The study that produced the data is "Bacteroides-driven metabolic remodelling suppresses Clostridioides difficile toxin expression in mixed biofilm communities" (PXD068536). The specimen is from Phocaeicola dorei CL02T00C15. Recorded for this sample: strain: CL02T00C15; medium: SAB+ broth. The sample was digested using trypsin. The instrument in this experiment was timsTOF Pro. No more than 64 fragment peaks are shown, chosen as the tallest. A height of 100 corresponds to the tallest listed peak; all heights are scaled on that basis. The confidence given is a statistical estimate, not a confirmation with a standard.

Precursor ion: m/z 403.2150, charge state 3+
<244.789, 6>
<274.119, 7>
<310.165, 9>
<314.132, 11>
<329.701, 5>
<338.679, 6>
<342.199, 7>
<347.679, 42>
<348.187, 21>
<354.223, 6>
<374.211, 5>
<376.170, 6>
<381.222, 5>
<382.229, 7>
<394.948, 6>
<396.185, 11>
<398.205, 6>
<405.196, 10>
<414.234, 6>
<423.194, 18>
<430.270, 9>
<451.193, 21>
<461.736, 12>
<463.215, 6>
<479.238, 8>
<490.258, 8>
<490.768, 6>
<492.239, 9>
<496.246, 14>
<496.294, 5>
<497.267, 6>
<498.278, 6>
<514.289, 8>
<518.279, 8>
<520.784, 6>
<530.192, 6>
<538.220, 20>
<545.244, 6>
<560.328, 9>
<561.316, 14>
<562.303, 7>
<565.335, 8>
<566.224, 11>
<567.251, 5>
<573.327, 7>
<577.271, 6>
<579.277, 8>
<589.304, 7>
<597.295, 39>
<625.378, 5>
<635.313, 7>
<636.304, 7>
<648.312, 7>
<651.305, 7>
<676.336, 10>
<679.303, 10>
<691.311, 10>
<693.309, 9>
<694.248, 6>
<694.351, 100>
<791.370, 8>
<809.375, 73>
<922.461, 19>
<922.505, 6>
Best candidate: ATIIDPTDHPK - 99%
Mods: none
Monoisotopic mass: 1206.6245 Da
Explained intensity: 54%
From protein: Phosphate acetyltransferase (pta, A0AAP2H308)
Protein positions: 67-77
Organism: Phocaeicola dorei
Assignments: 314.13 (int(DPT)) | 338.68 (y6-H2O++) | 342.20 (int(IID)) | 347.68 (y6++) | 381.22 (y3) | 396.19 (y7-H2O++) | 405.20 (y7++) | 451.19 (int(PTDH)) | 461.74 (y8++) | 496.25 (y4) | 514.29 (b5) | 518.28 (y9++) | 579.28 (y5-H2O) | 597.30 (y5) | 676.34 (y6-H2O) | 694.35 (y6) | 791.37 (y7-H2O) | 809.38 (y7) | 922.46 (y8)